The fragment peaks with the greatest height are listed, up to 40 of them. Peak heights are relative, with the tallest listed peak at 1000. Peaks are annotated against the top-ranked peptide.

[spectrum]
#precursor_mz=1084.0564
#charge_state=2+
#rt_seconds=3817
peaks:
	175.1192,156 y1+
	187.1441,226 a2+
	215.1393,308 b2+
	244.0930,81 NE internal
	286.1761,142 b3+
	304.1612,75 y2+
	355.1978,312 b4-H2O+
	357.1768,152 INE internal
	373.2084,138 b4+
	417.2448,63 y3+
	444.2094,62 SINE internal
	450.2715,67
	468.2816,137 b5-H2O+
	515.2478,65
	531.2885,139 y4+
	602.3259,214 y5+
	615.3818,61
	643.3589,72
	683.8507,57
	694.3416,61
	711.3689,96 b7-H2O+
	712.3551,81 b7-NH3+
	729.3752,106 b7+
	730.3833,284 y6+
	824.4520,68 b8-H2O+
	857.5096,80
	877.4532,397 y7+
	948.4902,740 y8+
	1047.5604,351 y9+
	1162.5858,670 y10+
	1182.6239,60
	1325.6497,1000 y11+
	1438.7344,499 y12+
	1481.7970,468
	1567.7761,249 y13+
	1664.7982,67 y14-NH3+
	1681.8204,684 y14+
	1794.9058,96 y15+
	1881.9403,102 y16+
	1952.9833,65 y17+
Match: TLASINELYDVAFQANLER
ID confidence: very high, 99%
Formula: C96H151N25O32; Calculated monoisotopic mass: 2166.0957 Da; Precursor error: +1.2 ppm; Explained intensity: 89%; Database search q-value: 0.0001; Organism: Synechocystis sp.; Order taken from the database: T1-L2

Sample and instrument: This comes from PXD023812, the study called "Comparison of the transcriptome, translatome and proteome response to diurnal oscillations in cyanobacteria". The sample originates from Synechocystis sp. PCC 6803 substr. GT-I. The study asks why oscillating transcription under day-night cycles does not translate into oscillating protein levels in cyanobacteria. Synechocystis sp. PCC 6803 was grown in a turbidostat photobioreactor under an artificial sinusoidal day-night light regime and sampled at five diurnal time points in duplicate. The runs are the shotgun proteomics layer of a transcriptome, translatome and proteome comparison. The sample: strain: PCC 6803 substrain GT-I; material: cells; medium: BG-11; setting: turbidostat photobioreactor, artificial day-night light regime, 7% CO2. Protease for the digest: trypsin. MS2 spectra: HCD, acquired on Q Exactive HF.